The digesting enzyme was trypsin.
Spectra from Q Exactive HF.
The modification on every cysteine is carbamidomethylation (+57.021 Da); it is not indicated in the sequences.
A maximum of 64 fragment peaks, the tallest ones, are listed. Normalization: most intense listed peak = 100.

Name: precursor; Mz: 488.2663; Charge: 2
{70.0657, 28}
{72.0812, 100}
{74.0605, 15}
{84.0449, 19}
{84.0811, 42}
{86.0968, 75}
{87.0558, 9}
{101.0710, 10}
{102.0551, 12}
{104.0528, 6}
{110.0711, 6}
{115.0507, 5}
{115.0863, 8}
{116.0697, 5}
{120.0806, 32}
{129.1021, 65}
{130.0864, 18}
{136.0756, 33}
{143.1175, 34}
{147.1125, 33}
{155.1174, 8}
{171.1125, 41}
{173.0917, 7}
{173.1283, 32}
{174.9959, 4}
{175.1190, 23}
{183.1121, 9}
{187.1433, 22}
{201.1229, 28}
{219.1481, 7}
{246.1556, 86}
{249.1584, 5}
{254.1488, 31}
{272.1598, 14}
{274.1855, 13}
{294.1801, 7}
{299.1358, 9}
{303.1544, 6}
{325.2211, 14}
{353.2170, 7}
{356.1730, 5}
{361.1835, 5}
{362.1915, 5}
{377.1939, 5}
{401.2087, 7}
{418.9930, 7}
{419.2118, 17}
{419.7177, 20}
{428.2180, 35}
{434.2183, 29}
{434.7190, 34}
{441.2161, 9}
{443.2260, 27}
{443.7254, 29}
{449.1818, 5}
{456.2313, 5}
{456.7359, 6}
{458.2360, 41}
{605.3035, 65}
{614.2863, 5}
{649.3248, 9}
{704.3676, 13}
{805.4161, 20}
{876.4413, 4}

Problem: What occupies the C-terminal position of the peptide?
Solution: Arginine (R).

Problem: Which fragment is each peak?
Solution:
70.0657  P immonium
72.0812  V immonium
74.0605  T immonium
120.0806  F immonium
143.1175  a2
171.1125  b2
173.0917  internal-AT
173.1283  internal-TV-28
175.1190  y1
183.1121  internal-TV-18
201.1229  internal-TV
246.1556  y2
254.1488  b3-18
272.1598  b3
303.1544  y5^2
353.2170  b4-18
361.1835  y3
458.2360  y4
605.3035  y5
704.3676  y6
805.4161  y7

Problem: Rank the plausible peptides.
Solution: VATVFPDAR
Reliability: almost certain, 99%

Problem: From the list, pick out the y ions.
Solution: y1, y2, y3, y4, y5, y6 and y7.